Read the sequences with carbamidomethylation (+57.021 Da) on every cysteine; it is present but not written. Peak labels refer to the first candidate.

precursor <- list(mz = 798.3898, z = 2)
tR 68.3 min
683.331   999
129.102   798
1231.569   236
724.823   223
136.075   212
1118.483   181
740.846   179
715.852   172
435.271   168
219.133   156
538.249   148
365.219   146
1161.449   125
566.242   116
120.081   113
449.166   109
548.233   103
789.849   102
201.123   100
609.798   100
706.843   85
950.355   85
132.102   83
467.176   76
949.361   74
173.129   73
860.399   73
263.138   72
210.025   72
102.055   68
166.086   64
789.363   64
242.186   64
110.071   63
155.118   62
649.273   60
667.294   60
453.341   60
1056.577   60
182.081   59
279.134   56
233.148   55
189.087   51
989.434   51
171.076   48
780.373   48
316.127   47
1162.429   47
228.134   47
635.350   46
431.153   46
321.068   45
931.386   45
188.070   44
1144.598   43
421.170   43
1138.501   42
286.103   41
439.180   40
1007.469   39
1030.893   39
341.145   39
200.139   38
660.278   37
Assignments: 166.086 [y1 +F], 365.219 [y3 +KA], 660.278 [b6], 860.399 [b8 +TV], 989.434 [b9 +E], 1118.483 [b10 +E], 1231.569 [b11 +I], 715.852 [b13++ +KA], 706.843 [b13-H2O++], 102.055 [imm. E], 120.081 [imm. F]
Top hit: KDGEETTVEEIKAF [probable]
PTMs: none; Elemental formula: C69H110N16O27; Calculated monoisotopic mass: 1594.7726 Da; Mass error: -4.8 ppm; Intensity explained: 18%; Bonds covered: 6 of 13; Protein match: Medium-chain acyl-CoA ligase ACSF2, mitochondrial (ACSF2, Q96CM8); Observed mass: 1594.765 Da

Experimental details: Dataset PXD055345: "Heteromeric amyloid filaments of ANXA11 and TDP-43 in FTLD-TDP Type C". Species sampled: Homo sapiens. Recorded for this sample: material: prefrontal cortex, sarkosyl-insoluble filament extract; clinical group: FTLD-TDP type C; extract: sarkosyl-insoluble, chymotrypsin digest; fraction: 1. Enzyme: chymotrypsin. For these measurements the instrument was Q Exactive Plus and fragmentation was done by HCD.